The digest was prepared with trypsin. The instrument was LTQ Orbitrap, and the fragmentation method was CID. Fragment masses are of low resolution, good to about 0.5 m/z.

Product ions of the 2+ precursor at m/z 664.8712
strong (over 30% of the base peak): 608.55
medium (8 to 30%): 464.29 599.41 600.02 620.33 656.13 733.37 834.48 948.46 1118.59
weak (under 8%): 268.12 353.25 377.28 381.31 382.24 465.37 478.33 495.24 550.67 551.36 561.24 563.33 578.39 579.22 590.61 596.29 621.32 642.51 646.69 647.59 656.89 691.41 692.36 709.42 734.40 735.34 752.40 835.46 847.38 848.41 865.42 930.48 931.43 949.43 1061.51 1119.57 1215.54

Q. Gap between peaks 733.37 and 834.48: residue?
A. Gap: 101.11 | Match: threonine (T) | Residue mass: 101.05

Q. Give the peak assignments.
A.
* 464.29 = y4
* 563.33 = y5
* 620.33 = y6
* 733.37 = y7
* 834.48 = y8
* 948.46 = y9
* 1061.51 = y10
* 1118.59 = y11
* 608.55 = y12^2
* 268.12 = b3
* 495.24 = b5
* 596.29 = b6
* 709.42 = b7
* 930.48 = y9-18
* 599.41 = y12-18^2
* 578.39 = b6-18
* 691.41 = b7-18
* 692.36 = b7-17
* 353.25 = a4
* 656.13 = p-18^2
* 465.37 = y4 isotope
* 621.32 = y6 isotope
* 734.40 = y7 isotope
* 835.46 = y8 isotope
* 949.43 = y9 isotope
* 1119.57 = y11 isotope

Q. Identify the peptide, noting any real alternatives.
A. IPGLNTLGVSMAR
Confidence: secure, 99%

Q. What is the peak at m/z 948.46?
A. The peak at m/z 948.46 belongs to y9, i.e. the last 9 residues (NTLGVSMAR), charge 1+.

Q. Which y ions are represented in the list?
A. y4, y5, y6, y7, y8, y9, y10, y11 and y12.

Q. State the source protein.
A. Rhicadhesin receptor (GER1, Q9S8P4, Pisum sativum), residues 83 to 95 (other genes whose proteins hold it: 1).

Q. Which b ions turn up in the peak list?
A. b3, b5, b6 and b7.